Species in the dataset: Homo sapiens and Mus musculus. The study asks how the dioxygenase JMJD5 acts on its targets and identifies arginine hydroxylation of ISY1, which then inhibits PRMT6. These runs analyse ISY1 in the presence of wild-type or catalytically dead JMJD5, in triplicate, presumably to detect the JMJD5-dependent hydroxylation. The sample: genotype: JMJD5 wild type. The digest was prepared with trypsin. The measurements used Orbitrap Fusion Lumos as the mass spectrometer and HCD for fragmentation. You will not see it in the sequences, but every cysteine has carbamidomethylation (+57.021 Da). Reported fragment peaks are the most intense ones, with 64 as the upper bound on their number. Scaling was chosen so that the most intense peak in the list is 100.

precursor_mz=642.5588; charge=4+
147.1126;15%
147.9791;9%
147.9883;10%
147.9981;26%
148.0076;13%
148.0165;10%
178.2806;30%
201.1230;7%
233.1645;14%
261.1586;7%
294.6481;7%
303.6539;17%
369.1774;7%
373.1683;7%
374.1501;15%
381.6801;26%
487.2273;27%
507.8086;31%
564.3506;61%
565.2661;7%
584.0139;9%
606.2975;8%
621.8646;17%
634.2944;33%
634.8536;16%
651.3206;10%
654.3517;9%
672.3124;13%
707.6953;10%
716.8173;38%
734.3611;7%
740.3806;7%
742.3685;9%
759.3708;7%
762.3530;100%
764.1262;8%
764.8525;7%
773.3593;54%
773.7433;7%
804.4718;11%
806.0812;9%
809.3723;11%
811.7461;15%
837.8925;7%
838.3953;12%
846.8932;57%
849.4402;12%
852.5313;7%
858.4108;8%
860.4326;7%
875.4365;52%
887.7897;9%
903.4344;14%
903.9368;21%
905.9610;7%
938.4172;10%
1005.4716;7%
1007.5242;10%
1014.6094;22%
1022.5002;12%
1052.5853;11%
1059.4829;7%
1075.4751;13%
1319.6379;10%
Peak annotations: 233.1645 (int. IF-CO), 261.1586 (int. IF), 373.1683 (b6-NH3(2+)), 374.1501 (y3), 381.6801 (b6(2+)), 487.2273 (b4), 606.2975 (a5), 634.2944 (b5), 672.3124 (y6), 716.8173 (y12(2+)), 734.3611 (a6), 762.3530 (b6), 764.8525 (y13-NH3(2+)), 773.3593 (y13(2+)), 809.3723 (y7), 837.8925 (y14-H2O(2+)), 838.3953 (y14-H2O(2+)+i), 846.8932 (y14(2+)), 858.4108 (b7-NH3), 875.4365 (b7), 903.4344 (y15(2+)), 903.9368 (y15(2+)+i), 938.4172 (y8), 1005.4716 (b8-NH3), 1022.5002 (b8), 1075.4751 (y9)
Match: NRESFQIFLDELHEHGQLHSM
Assignment confidence: near certain, 99%
PTMs: none | Formula: C112H167N33O35S | Bond coverage: 11 of 20 | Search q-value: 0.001